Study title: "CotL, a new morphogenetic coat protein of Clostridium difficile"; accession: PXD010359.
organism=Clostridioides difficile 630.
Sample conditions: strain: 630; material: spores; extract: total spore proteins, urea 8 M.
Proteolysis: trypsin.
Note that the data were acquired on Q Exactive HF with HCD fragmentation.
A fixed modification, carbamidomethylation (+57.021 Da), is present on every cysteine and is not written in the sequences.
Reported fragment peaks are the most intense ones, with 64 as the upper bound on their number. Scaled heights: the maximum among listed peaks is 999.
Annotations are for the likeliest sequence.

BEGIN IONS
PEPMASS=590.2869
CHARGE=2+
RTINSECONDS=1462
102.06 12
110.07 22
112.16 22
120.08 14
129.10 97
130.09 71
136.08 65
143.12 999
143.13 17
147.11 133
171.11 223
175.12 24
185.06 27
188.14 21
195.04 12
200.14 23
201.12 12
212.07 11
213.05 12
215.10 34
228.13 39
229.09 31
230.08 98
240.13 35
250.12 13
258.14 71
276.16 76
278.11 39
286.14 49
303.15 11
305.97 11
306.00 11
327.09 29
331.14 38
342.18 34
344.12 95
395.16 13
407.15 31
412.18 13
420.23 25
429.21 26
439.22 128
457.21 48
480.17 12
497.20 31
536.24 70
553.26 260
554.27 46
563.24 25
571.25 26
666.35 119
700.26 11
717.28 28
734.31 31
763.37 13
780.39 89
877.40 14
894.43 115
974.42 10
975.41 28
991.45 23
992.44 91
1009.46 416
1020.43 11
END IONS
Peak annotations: {"147.11": "y1 +K", "276.16": "y2 +E", "439.22": "y3 +Y", "553.26": "y4 +N", "666.35": "y5 +I", "780.39": "y6 +N", "894.43": "y7 +N", "1009.46": "y8 +D", "171.11": "b2 +AV", "286.14": "b3 +D", "129.10": "y1-H2O", "130.09": "y1-NH3", "536.24": "y4-NH3", "877.40": "y7-NH3", "991.45": "y8-H2O", "992.44": "y8-NH3", "497.20": "b5-NH3", "143.12": "a2", "258.14": "a3", "200.14": "int. NI-CO", "215.10": "int. VD", "228.13": "int. NI", "229.09": "int. NN", "230.08": "int. DN", "250.12": "int. NY-CO", "278.11": "int. NY", "342.18": "int. NNI", "344.12": "int. DNN", "407.15": "int. NYE", "457.21": "int. DNNI", "102.06": "imm(E)", "136.08": "imm(Y)"}
Peptide call: AVDNNINYEK, very strong
Modified residues: none
Calculated mass: 1178.5568 Da
Precursor error: +2.1 ppm
Matched intensity: 85%
Backbone bonds with an ion: 8 of 9
Protein match: Oligopeptidase F (CD630_34890, Q180Y9)
Taxon: Clostridioides difficile
Residues whose order the peaks leave open: A1-V2